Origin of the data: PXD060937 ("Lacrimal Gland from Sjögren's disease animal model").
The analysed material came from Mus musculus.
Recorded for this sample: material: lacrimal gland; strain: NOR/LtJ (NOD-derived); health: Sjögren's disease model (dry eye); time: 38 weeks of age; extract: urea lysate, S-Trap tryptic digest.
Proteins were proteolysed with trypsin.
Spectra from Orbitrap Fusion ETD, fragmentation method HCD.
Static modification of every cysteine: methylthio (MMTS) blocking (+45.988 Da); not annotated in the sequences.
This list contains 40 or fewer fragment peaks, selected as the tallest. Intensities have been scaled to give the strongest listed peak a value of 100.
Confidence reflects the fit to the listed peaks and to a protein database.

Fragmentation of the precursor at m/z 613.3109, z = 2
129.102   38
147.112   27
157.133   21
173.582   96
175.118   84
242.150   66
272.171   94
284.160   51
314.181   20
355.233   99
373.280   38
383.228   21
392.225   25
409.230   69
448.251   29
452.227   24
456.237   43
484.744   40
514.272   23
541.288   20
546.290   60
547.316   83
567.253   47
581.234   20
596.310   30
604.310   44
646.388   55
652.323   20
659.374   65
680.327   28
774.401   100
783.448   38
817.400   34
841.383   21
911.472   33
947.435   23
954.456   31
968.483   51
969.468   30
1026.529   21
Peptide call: AISHHLCGLTK, 0.90
Modifications: only the fixed ones | Chemical formula: C52H88N16O14S2 | Intensity explained: 14% | Backbone bonds with an ion: 4 of 10 | Taxon: Mus musculus | Observed mass: 1224.607 Da
Assignments:
129.102: y(1)-18
147.112: y(1)
157.133: a(2)
567.253: y(5)
604.310: precursor-18(2+)
817.400: y(7)
954.456: y(8)